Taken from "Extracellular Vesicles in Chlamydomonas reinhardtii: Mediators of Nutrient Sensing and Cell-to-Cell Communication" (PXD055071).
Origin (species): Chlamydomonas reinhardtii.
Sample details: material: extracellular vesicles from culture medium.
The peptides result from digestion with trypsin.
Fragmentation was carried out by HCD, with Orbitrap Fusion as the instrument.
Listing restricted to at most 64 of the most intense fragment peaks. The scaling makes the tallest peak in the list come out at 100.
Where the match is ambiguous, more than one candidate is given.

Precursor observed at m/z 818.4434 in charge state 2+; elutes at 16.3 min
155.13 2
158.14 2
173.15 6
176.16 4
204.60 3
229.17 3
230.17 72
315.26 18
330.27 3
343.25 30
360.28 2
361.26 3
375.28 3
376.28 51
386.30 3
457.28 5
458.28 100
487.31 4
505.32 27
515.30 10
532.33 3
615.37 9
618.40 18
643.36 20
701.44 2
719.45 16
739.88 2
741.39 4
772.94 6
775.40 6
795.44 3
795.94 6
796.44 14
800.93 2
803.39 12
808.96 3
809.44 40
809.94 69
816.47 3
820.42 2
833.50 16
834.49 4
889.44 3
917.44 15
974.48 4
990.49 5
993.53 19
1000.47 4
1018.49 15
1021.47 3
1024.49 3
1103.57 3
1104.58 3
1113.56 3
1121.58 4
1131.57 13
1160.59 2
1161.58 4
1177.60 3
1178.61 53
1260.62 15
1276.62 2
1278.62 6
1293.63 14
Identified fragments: {"b2": 458.28, "tag ion": 230.17, "prec-NH3^2": 809.94, "y8": 1178.61, "y1": 376.28, "prec-H2O^2": 809.44, "b1": 343.25, "y2": 505.32, "b4": 643.36, "y6": 993.53, "a1": 315.26, "y3": 618.40, "y5": 833.50, "y4": 719.45, "b7": 1018.49, "b9": 1260.62, "b6": 917.44, "y9": 1293.63, "b8": 1131.57, "b5": 803.39, "b3": 515.30, "a4": 615.37, "a5": 775.40, "a7": 990.49, "y7": 1121.58, "b7-H2O": 1000.47, "a3": 487.31, "y8-NH3": 1161.58, "y7-H2O iso1": 1104.58, "y7-H2O": 1103.57, "a6": 889.44, "y5-NH3": 816.47, "b8-H2O": 1113.56, "y8-H2O": 1160.59, "y4-H2O": 701.44}
Putative peptide: (tmt)-LDGQC(cam)NTLEK(tmt)
Confidence: 99%
Theoretical neutral mass: 1634.8704 Da
Mass error: +1.2 ppm
Intensity explained: 86%
Neutral mass: 1634.872 Da
Order taken from the database: none